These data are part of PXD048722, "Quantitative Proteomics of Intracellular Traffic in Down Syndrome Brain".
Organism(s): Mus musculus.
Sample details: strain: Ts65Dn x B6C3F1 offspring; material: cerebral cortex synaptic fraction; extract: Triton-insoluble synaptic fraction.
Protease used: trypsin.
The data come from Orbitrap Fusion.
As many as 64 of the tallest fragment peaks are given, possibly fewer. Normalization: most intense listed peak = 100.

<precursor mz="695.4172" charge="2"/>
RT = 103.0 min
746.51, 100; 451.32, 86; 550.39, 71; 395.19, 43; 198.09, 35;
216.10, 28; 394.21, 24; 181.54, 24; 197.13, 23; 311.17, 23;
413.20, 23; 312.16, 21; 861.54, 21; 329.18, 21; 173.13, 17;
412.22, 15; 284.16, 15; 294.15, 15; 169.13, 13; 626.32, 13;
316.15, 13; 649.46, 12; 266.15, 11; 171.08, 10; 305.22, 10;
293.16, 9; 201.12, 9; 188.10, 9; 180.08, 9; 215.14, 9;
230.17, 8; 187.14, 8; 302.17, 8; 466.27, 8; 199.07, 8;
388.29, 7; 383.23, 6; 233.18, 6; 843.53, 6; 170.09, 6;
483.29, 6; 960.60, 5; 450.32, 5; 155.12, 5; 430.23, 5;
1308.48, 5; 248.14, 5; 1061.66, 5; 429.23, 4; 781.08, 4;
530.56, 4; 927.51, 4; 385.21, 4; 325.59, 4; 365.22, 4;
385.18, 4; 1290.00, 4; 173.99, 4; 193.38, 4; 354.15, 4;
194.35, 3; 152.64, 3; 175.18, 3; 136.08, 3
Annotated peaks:
- internal PV-28, 169.13
- internal SL-28, 173.13
- internal LT-28, 187.14
- a2, 188.10
- internal PV, 197.13
- b2-18, 198.09
- b2-17, 199.07
- internal SL, 201.12
- internal LT, 215.14
- b2, 216.10
- internal SLT-18, 284.16
- internal SLT, 302.17
- intact tag, 305.22
- b3-18, 311.17
- b3-17, 312.16
- internal TVD, 316.15
- b3, 329.18
- b4-18, 412.22
- b4-17, 413.20
- internal LTVD, 429.23
- b4, 430.23
- y1, 451.32
- y2, 550.39
- b6-18, 626.32
- y3, 649.46
- y4, 746.51
- y5-18, 843.53
- y5, 861.54
- y6, 960.60
- y7, 1061.66
Call: QSLTVDPVVK(+304.21)
Confidence: 99%
Theoretical neutral mass: 1388.8200 Da | Precursor mass error: -0.1 ppm | Organism: Mus musculus | Precursor neutral mass: 1388.820 Da